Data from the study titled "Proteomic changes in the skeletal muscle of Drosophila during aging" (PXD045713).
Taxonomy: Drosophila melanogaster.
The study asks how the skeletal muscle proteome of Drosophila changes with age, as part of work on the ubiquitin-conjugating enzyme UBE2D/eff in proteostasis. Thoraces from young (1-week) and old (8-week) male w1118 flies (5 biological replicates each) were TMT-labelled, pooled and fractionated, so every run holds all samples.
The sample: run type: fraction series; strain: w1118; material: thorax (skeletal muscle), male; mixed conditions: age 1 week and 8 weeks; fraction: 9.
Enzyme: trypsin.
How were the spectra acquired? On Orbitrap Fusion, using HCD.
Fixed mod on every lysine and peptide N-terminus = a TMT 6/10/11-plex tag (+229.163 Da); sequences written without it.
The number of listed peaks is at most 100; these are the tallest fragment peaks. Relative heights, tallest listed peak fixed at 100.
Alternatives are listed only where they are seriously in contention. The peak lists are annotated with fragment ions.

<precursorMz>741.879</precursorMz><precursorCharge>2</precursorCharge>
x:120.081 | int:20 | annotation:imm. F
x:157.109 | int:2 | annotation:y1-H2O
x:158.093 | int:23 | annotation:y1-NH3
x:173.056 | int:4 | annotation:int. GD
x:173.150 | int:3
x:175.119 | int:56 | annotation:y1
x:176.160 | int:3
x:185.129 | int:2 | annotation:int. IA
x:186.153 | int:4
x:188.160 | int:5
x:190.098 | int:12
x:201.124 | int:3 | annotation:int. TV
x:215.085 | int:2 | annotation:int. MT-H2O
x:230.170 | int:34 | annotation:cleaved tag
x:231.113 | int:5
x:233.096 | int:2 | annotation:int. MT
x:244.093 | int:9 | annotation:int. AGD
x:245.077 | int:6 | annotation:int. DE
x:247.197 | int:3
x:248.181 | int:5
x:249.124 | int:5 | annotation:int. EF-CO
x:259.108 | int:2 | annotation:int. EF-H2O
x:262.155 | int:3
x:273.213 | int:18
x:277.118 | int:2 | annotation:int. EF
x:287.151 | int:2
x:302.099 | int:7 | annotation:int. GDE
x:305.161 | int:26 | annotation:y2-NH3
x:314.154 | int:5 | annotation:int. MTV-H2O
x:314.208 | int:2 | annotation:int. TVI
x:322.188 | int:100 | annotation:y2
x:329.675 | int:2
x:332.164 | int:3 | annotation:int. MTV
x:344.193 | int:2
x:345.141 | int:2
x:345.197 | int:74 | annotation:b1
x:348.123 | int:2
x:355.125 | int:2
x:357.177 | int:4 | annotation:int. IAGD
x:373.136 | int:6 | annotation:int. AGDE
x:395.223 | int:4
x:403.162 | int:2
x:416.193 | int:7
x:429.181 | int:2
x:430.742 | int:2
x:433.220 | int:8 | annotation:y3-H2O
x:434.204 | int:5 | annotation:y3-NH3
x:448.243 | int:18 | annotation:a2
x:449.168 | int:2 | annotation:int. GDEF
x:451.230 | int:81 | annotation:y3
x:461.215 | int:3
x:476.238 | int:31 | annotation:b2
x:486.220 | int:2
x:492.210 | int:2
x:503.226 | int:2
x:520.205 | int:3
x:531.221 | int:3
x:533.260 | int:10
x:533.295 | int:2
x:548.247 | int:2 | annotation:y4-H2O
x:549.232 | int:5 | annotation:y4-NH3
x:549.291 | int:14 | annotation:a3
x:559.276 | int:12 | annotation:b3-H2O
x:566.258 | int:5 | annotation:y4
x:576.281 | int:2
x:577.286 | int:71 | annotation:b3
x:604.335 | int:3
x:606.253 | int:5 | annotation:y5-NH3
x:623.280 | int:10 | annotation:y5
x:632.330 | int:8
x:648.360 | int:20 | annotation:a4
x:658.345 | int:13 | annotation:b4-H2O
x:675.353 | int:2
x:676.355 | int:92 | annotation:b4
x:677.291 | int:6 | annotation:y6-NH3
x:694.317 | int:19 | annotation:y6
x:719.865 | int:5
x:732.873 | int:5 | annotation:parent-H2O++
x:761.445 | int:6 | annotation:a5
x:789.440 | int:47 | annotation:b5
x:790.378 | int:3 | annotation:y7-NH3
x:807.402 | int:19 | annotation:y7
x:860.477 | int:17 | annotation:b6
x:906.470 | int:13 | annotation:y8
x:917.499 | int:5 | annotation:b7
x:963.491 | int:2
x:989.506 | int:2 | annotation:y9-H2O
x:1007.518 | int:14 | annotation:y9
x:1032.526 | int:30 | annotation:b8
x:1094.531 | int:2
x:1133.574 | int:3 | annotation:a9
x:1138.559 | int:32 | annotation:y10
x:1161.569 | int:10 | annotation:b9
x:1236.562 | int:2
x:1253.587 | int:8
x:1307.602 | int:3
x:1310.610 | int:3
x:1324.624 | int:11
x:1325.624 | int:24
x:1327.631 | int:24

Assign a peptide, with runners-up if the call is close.
1. DMTVIAGDEFR [very high, 99%]